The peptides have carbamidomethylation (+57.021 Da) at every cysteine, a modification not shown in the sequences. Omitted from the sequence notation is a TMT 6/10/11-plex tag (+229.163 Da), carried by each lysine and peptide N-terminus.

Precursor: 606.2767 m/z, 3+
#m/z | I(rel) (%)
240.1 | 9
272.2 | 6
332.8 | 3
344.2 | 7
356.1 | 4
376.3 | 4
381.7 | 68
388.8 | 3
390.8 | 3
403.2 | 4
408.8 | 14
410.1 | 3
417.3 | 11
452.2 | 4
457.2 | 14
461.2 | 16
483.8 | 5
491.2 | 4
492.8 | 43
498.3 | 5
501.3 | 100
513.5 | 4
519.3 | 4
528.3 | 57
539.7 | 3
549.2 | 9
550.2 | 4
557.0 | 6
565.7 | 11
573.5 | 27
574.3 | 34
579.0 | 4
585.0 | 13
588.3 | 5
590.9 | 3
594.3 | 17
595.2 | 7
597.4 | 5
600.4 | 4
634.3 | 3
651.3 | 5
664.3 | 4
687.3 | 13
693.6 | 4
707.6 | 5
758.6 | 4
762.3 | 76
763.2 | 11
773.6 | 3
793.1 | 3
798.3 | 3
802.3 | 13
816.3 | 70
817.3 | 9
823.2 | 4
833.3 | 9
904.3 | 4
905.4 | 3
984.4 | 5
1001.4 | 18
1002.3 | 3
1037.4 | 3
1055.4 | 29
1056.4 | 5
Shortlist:
- ACPEEPAAPS(ph)PEPR, probability 98%
PTMs: phosphorylation on S10; Formula: C71[13C]4H119N19[15N]O28PS; Explained intensity: 73%; Backbone bonds with an ion: 8 of 13; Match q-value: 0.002; Protein match: Kelch repeat and BTB domain-containing protein 11 (KBTBD11, O94819); Residues: 98-111; Species: Homo sapiens; Observed mass: 1815.808 Da; Order not fixed by the main ion series: A1-C2, P3-E4, P9-S10, P11-E12, P13-R14
Fragment annotation: y2 = 272.2 | y6-H3PO4²⁺ = 332.8 | y6²⁺ = 381.7 | y7²⁺ = 417.3 | y9-H3PO4²⁺ = 452.2 | b6²⁺ = 457.2 | b2 = 461.2 | b7²⁺ = 492.8 | y4 = 498.3 | y9²⁺ = 501.3 | b8²⁺ = 528.3 | y10²⁺ = 565.7 | precursor-H3PO4³⁺ = 573.5 | y6-H3PO4 = 664.3 | b4 = 687.3 | y6 = 762.3 | y6+i = 763.2 | b5-H2O = 798.3 | b5 = 816.3 | b5+i = 817.3 | y7 = 833.3 | y8 = 904.3 | b7 = 984.4 | y9 = 1001.4 | y9+i = 1002.3 | b8-H2O = 1037.4 | b8 = 1055.4 | b8+i = 1056.4

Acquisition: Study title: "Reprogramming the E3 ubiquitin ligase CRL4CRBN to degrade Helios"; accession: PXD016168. Sample from Homo sapiens. Experimental condition: run type: fraction series; strain: Jurkat; material: cells; health: T-cell acute lymphoblastic leukemia cell line; time: 4 hours; tmt channels: vehicle (DMSO) x3, ALV1 1 µM, ALV2 1 µM; fraction: 1. The digesting enzyme was trypsin. Spectra were recorded on Orbitrap Fusion Lumos using CID fragmentation. Fragment masses are of low resolution, good to about 0.5 m/z.